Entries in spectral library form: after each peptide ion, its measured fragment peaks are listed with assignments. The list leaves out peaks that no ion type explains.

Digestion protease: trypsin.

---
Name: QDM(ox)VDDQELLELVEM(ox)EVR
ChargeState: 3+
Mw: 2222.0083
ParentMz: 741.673
peakList:
- mz: 226.087
  h: 14
  annotation: "b(2)-18"
- mz: 244.098
  h: 19
  annotation: "b(2)"
- mz: 257.168
  h: 17
  annotation: "y(2)-17"
- mz: 267.127
  h: 31
  annotation: "y(4)-17(2+)"
- mz: 274.194
  h: 83
  annotation: "y(2)"
- mz: 356.218
  h: 11
  annotation: "ELL internal"
- mz: 374.108
  h: 100
  annotation: "b(3)-17"
- mz: 391.132
  h: 17
  annotation: "b(3)"
- mz: 403.241
  h: 13
  annotation: "y(3)"
- mz: 473.186
  h: 10
  annotation: "b(4)-17"
- mz: 486.271
  h: 59
  annotation: "y(4)-64"
- mz: 490.205
  h: 19
  annotation: "b(4)"
- mz: 550.258
  h: 15
  annotation: "y(4)"
- mz: 587.200
  h: 11
  annotation: "b(5)-18"
- mz: 588.190
  h: 15
  annotation: "b(5)-17"
- mz: 605.231
  h: 16
  annotation: "b(5)"
- mz: 615.309
  h: 60
  annotation: "y(10)-17(2+)"
- mz: 661.301
  h: 15
  annotation: "y(5)-18"
- mz: 679.297
  h: 30
  annotation: "y(5)"
- mz: 702.230
  h: 12
  annotation: "b(6)-18"
- mz: 703.230
  h: 13
  annotation: "b(6)-17"
- mz: 714.373
  h: 100
  annotation: "y(6)-64"
- mz: 720.242
  h: 14
  annotation: "b(6)"
- mz: 778.373
  h: 26
  annotation: "y(6)"
- mz: 827.461
  h: 76
  annotation: "y(7)-64"
- mz: 830.311
  h: 15
  annotation: "b(7)-18"
- mz: 831.261
  h: 10
  annotation: "b(7)-17"
- mz: 848.291
  h: 14
  annotation: "b(7)"
- mz: 891.463
  h: 10
  annotation: "y(7)"
- mz: 956.511
  h: 75
  annotation: "y(8)-64"
- mz: 959.351
  h: 21
  annotation: "b(8)-18"
- mz: 960.316
  h: 22
  annotation: "b(8)-17"
- mz: 977.342
  h: 23
  annotation: "b(8)"
- mz: 1020.480
  h: 20
  annotation: "y(8)"
- mz: 1069.588
  h: 31
  annotation: "y(9)-64"
- mz: 1072.409
  h: 17
  annotation: "b(9)-18"
- mz: 1090.423
  h: 12
  annotation: "b(9)"
Est. probability: 0.99

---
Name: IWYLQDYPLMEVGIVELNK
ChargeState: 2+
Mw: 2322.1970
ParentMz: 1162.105
peakList:
- mz: 211.144
  h: 4
  annotation: "PL internal"
- mz: 229.118
  h: 3
  annotation: "EV internal"
- mz: 242.150
  h: 6
  annotation: "LQ internal"
- mz: 244.093
  h: 9
  annotation: "QD internal"
- mz: 244.129
  h: 4
  annotation: "y(2)-17"
- mz: 249.160
  h: 12
  annotation: "YL-28 internal"
- mz: 261.155
  h: 12
  annotation: "y(2)"
- mz: 270.182
  h: 2
  annotation: "VGI internal"
- mz: 272.176
  h: 26
  annotation: "a(2)"
- mz: 277.155
  h: 11
  annotation: "YL internal"
- mz: 279.099
  h: 2
  annotation: "DY internal"
- mz: 300.171
  h: 100
  annotation: "b(2)"
- mz: 322.155
  h: 7
  annotation: "WY-28 internal"
- mz: 350.150
  h: 16
  annotation: "WY internal"
- mz: 357.176
  h: 10
  annotation: "LQD internal"
- mz: 357.214
  h: 2
  annotation: "y(3)-17"
- mz: 374.240
  h: 13
  annotation: "y(3)"
- mz: 399.224
  h: 4
  annotation: "EVGI internal"
- mz: 405.213
  h: 8
  annotation: "YLQ internal"
- mz: 407.156
  h: 7
  annotation: "QDY internal"
- mz: 463.234
  h: 65
  annotation: "b(3)"
- mz: 471.227
  h: 16
  annotation: "PLME internal"
- mz: 485.269
  h: 2
  annotation: "y(4)-18"
- mz: 503.283
  h: 20
  annotation: "y(4)"
- mz: 520.241
  h: 21
  annotation: "YLQD internal"
- mz: 548.323
  h: 2
  annotation: "a(4)"
- mz: 570.297
  h: 10
  annotation: "PLMEV internal"
- mz: 576.319
  h: 7
  annotation: "b(4)"
- mz: 591.293
  h: 6
  annotation: "WYLQ internal"
- mz: 592.288
  h: 1
  annotation: "WYLQ internal M+1"
- mz: 602.351
  h: 25
  annotation: "y(5)"
- mz: 627.320
  h: 12
  annotation: "PLMEVG internal"
- mz: 671.381
  h: 2
  annotation: "y(12)(2+)"
- mz: 704.376
  h: 6
  annotation: "b(5)"
- mz: 715.432
  h: 4
  annotation: "y(6)"
- mz: 772.458
  h: 34
  annotation: "y(7)"
- mz: 801.387
  h: 2
  annotation: "b(6)-18"
- mz: 819.399
  h: 11
  annotation: "b(6)"
- mz: 871.529
  h: 17
  annotation: "y(8)"
- mz: 954.464
  h: 2
  annotation: "a(7)"
- mz: 982.479
  h: 5
  annotation: "b(7)"
- mz: 1000.575
  h: 15
  annotation: "y(9)"
- mz: 1131.602
  h: 13
  annotation: "y(10)"
- mz: 1244.693
  h: 6
  annotation: "y(11)"
- mz: 1245.680
  h: 5
  annotation: "y(11) M+1"
- mz: 1323.712
  h: 4
  annotation: "y(12)-18"
- mz: 1324.727
  h: 6
  annotation: "y(12)-17"
- mz: 1341.745
  h: 95
  annotation: "y(12)"
- mz: 1487.791
  h: 4
  annotation: "y(13)-17"
- mz: 1504.805
  h: 26
  annotation: "y(13)"
- mz: 1619.826
  h: 24
  annotation: "y(14)"
- mz: 1729.879
  h: 2
  annotation: "y(15)-18"
- mz: 1730.878
  h: 11
  annotation: "y(15)-17"
- mz: 1747.902
  h: 12
  annotation: "y(15)"
- mz: 1860.970
  h: 8
  annotation: "y(16)"
- mz: 2024.053
  h: 4
  annotation: "y(17)"
Est. probability: 0.99